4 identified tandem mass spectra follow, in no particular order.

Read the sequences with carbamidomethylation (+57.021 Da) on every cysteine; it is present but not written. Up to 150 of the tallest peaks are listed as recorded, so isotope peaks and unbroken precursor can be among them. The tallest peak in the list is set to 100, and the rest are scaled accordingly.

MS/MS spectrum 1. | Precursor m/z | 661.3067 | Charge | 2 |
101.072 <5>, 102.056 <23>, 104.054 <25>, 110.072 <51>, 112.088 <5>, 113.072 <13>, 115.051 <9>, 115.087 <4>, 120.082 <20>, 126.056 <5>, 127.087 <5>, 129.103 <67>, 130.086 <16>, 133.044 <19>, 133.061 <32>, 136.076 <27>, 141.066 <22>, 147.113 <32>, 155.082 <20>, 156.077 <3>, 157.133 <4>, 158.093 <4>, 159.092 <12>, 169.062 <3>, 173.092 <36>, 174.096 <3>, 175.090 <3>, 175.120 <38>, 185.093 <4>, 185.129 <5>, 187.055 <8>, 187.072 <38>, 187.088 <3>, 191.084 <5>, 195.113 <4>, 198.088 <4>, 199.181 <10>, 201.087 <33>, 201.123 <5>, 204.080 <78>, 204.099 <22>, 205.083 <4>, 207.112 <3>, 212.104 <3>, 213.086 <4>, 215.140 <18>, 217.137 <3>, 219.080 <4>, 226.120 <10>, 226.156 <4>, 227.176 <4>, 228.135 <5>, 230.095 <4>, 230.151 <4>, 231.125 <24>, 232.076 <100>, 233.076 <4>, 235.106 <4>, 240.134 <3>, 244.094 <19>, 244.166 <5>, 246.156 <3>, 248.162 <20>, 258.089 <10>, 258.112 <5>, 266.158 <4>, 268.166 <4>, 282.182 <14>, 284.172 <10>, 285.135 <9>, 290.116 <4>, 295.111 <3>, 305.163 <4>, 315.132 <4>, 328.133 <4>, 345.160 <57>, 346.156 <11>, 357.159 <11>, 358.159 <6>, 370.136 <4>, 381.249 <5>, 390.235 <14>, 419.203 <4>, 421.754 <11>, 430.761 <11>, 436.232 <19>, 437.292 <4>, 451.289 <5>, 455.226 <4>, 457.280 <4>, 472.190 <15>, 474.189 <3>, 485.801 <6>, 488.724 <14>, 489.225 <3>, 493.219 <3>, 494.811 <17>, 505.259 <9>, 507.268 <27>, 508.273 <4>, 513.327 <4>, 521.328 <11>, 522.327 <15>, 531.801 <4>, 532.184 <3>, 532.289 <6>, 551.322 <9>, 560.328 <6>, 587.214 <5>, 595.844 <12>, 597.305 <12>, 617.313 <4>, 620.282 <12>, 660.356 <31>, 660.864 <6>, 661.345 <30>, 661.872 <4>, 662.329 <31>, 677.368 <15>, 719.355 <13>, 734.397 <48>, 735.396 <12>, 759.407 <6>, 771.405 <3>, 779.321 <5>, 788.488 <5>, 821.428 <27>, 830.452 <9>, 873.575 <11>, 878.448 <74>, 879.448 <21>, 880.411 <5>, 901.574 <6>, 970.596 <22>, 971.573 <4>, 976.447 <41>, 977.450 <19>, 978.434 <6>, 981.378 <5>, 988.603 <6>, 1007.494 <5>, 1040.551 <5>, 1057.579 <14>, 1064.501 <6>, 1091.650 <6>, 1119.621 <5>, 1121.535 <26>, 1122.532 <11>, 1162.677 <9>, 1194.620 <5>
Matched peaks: 175.120 [y1 +R], 436.232 [y4 +GGF], 507.268 [y5 +A], 677.368 [y7 +GL], 734.397 [y8 +G], 821.428 [y9 +S], 878.448 [y10 +G], 1007.494 [y11 +E], 1064.501 [y12 +G], 1121.535 [y13 +G], 201.087 [b2 +AE], 258.112 [b3 +G], 315.132 [b4 +G], 158.093 [y1-NH3], 305.163 [y2-NH3], 419.203 [y4-NH3], 173.092 [a2], 228.135 [int(GGL)], 244.094 [int(EGG)], 102.056 [Imm-E], 112.088 [Imm-R-NH3], 120.082 [Imm-F], 174.096 [a2 13C], 508.273 [y5 13C], 735.396 [y8 13C], 879.448 [y10 13C], 1122.532 [y13 13C]
Interpretation: AEGGEGSGGLAGGFR [99%]
Chemical formula: C54H84N18O21 | Precursor mass error: -5.3 ppm | Explained intensity: 25% | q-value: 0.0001

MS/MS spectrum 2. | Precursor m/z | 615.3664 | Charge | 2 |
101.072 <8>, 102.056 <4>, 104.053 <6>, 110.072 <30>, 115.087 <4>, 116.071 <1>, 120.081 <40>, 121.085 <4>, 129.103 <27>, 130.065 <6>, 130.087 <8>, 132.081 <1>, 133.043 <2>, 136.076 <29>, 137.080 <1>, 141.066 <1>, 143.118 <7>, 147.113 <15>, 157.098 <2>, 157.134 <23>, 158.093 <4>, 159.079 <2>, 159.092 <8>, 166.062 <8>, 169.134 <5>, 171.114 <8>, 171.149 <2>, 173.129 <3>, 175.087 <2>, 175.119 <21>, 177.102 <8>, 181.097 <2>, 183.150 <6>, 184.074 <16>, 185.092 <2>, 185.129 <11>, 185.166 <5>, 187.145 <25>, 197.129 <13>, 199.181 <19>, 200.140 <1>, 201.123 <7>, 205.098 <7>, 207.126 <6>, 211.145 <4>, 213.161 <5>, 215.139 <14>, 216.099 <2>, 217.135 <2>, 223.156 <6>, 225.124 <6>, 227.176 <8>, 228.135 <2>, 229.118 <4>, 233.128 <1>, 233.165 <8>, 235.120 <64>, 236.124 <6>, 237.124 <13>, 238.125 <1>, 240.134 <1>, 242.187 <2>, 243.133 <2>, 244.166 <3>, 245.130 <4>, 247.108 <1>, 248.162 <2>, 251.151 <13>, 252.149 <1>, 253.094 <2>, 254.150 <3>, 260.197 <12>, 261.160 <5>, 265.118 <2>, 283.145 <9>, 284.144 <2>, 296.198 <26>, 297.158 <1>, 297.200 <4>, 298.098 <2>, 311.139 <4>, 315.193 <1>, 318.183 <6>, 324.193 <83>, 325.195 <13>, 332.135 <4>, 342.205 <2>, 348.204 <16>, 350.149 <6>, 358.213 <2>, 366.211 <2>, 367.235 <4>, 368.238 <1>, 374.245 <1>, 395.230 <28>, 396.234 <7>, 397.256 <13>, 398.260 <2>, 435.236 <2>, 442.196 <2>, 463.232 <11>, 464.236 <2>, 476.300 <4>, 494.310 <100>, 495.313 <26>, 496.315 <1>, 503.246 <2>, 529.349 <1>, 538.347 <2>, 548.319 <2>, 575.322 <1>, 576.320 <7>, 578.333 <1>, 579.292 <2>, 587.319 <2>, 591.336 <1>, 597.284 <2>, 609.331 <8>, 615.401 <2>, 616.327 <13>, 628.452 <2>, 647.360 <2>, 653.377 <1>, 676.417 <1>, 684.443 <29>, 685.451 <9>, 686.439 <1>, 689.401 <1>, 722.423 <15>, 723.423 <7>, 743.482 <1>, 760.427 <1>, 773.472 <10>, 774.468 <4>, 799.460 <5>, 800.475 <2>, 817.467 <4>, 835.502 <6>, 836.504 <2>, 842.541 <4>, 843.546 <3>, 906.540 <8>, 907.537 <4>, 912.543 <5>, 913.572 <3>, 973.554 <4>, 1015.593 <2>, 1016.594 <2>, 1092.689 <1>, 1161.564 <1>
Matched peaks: 147.113 [y1 +K], 260.197 [y2 +I], 397.256 [y3 +H], 494.310 [y4 +P], 609.331 [y5 +D], 722.423 [y6 +I], 835.502 [y7 +I], 906.540 [y8 +A], 225.124 [b2 +[Gln->pyro-Glu]-QL], 324.193 [b3 +V], 395.230 [b4 +A], 129.103 [y1-H2O], 130.087 [y1-NH3], 242.187 [y2-H2O], 476.300 [y4-H2O], 197.129 [a2], 296.198 [a3], 367.235 [a4], 342.205 [int(IID)], 348.204 [int(PHI)], 350.149 [int(DPH)], 463.232 [int(IDPH)], 101.072 [Imm-Q], 110.072 [Imm-H], 297.200 [a3 13C], 325.195 [b3 13C], 368.238 [a4 13C], 396.234 [b4 13C], 398.260 [y3 13C], 464.236 [int(IDPH) 13C], 495.313 [y4 13C], 496.315 [y4 13C2], 723.423 [y6 13C], 836.504 [y7 13C], 907.537 [y8 13C]
Interpretation: [Gln->pyro-Glu]-QLVAIIDPHIK [99%]
Chemical formula: C58H96N14O15 | Precursor mass error: +0.2 ppm | Explained intensity: 44% | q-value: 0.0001

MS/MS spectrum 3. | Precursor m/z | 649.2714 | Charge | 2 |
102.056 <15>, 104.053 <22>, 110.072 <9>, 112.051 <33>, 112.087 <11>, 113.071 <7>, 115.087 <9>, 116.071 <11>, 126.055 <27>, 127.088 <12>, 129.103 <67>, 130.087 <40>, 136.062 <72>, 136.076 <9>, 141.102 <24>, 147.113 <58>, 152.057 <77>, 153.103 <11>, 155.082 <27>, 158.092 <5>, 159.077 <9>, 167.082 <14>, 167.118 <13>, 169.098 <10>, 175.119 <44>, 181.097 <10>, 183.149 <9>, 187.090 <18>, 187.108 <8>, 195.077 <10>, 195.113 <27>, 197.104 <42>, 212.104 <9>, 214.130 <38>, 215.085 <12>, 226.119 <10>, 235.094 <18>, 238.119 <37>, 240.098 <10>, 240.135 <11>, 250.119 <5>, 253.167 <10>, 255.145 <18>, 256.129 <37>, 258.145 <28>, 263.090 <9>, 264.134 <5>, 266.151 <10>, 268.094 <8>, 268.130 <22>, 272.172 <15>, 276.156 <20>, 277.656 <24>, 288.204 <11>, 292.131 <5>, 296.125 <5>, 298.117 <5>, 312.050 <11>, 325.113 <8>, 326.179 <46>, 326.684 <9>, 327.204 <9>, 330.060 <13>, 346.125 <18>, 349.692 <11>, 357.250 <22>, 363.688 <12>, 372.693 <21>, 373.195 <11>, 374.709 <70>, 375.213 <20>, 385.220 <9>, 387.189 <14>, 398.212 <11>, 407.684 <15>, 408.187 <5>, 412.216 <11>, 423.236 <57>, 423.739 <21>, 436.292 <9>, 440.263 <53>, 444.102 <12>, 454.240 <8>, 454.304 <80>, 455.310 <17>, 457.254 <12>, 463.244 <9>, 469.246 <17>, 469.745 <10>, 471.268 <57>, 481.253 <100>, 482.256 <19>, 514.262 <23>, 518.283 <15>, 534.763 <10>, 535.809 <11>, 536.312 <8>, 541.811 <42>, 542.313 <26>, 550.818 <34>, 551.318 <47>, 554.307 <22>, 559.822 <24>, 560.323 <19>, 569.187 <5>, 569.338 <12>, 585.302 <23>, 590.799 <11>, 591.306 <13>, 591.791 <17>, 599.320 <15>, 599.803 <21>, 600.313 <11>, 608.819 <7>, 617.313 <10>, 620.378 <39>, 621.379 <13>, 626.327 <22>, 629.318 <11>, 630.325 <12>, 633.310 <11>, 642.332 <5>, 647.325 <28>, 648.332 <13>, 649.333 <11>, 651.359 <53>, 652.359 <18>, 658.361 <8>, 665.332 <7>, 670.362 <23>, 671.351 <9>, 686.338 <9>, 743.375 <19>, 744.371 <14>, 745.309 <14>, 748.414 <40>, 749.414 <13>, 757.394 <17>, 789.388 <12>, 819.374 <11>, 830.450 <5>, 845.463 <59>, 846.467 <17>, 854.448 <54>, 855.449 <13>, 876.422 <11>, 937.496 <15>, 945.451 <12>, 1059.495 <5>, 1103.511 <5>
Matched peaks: 175.119 [y1 +R], 471.268 [y4 +PAQ], 599.320 [y5 +Q], 670.362 [y6 +A], 757.394 [y7 +S], 854.448 [y8 +P], 263.090 [b2 +MM], 444.102 [b3 +T[Phospho]], 158.092 [y1-NH3], 454.240 [y4-NH3], 469.246 [y9-H3PO4 2+], 534.763 [y10-H3PO4 2+], 346.125 [b3-H3PO4], 235.094 [a2], 104.053 [Imm-M], 112.087 [Imm-R-NH3], 469.745 [y9-H3PO4 2+ 13C], 855.449 [y8 13C]
Interpretation: MMT[Phospho]PSAQPAQR [90%]
Chemical formula: C49H85N16O19PS2 | Precursor mass error: -5.7 ppm | Explained intensity: 12% | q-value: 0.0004

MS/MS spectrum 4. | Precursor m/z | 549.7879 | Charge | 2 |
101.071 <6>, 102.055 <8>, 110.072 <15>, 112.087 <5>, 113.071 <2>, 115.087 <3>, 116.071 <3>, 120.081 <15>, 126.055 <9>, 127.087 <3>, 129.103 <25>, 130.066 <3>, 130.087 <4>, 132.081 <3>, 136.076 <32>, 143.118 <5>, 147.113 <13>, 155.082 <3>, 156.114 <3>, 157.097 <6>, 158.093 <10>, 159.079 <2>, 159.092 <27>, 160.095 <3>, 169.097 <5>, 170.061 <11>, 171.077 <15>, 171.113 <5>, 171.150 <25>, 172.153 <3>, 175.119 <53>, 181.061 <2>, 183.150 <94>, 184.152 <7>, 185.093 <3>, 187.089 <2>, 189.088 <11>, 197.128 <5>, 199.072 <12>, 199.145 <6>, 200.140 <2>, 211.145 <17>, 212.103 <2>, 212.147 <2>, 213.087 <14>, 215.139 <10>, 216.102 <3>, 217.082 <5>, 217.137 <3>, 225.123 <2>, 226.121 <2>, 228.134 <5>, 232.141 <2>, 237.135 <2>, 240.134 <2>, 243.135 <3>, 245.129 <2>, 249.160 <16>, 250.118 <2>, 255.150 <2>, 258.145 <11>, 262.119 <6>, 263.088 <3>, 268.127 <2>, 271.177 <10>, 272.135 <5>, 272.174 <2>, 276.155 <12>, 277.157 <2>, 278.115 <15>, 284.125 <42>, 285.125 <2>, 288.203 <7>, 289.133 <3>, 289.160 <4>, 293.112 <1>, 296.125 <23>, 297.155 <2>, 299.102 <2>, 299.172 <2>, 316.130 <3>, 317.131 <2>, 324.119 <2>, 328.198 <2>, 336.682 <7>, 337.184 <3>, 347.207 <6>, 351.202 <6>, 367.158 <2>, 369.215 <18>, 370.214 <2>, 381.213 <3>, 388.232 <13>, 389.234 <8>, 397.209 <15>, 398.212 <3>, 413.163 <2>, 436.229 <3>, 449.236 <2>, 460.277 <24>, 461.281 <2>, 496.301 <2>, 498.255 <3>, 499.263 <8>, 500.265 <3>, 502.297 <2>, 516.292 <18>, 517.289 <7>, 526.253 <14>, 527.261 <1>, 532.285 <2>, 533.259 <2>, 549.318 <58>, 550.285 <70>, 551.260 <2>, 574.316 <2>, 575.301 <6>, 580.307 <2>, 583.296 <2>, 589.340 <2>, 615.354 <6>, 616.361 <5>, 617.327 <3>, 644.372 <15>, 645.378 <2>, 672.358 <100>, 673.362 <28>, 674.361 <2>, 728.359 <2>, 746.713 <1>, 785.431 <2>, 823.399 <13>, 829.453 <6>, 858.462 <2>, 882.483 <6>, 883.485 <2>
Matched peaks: 147.113 [y1 +K], 276.155 [y2 +E], 460.277 [y4 +AI], 575.301 [y5 +D], 672.358 [y6 +P], 336.682 [y6 2+], 785.431 [y7 +I], 882.483 [y8 +P], 217.082 [b2 +ES], 129.103 [y1-H2O], 130.087 [y1-NH3], 258.145 [y2-H2O], 199.072 [b2-H2O], 296.125 [b3-H2O], 102.055 [a1], 189.088 [a2], 284.125 [int(PDA)], 397.209 [int(IPDA)], 526.253 [int(PDAIE)], 277.157 [y2 13C], 337.184 [y6 2+ 13C], 398.212 [int(IPDA) 13C], 461.281 [y4 13C], 527.261 [int(PDAIE) 13C], 673.362 [y6 13C], 674.361 [y6 13C2], 883.485 [y8 13C]
Interpretation: ESPIPDAIEK [99%]
Chemical formula: C48H79N11O18 | Precursor mass error: +0.7 ppm | Explained intensity: 30% | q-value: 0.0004

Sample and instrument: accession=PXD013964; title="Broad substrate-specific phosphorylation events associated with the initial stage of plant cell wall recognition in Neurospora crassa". The sample is from Neurospora crassa. Protease: trypsin. Instrument | Q Exactive.